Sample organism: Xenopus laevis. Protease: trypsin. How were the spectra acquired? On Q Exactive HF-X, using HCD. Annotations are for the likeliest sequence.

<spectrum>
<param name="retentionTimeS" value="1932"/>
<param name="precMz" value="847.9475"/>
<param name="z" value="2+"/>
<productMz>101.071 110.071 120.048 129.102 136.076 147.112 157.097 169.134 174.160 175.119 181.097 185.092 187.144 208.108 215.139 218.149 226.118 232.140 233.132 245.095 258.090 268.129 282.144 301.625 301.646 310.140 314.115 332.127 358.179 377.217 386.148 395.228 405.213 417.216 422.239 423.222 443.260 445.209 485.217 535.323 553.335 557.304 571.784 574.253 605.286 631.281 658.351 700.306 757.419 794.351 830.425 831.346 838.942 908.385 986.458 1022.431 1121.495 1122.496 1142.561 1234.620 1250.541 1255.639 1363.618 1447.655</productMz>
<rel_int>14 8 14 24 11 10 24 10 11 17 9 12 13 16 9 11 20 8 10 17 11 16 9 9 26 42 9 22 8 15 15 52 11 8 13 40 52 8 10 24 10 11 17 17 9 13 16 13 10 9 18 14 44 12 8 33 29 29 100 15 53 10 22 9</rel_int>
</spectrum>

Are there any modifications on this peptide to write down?
Yes, namely carbamidomethylation on C7.

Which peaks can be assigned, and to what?
147.112 -> y1, 218.149 -> y2, 443.260 -> y4, 557.304 -> y5, 658.351 -> y6, 757.419 -> y7, 1142.561 -> y10, 571.784 -> y10^2, 1255.639 -> y11, 226.118 -> b2, 553.335 -> b5, 129.102 -> y1-18, 208.108 -> b2-18, 310.140 -> b3-17, 422.239 -> b4-18, 423.222 -> b4-17, 535.323 -> b5-18, 1234.620 -> b11-18, 101.071 -> a1, 838.942 -> precursor-18^2, 187.144 -> int. TL-28, 215.139 -> int. TL, 258.090 -> int. PC[Carbamidomethyl], 386.148 -> int. PC[Carbamidomethyl]Q, 485.217 -> int. PC[Carbamidomethyl]QV, 700.306 -> int. PC[Carbamidomethyl]QVTN

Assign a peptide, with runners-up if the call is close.
QPTLLPC[Carbamidomethyl]QVTNPQAK
Confidence in the match: 99%

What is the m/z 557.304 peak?
At m/z 557.304: y5, corresponding to the last 5 residues (NPQAK), charge 1+.

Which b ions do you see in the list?
b2 and b5.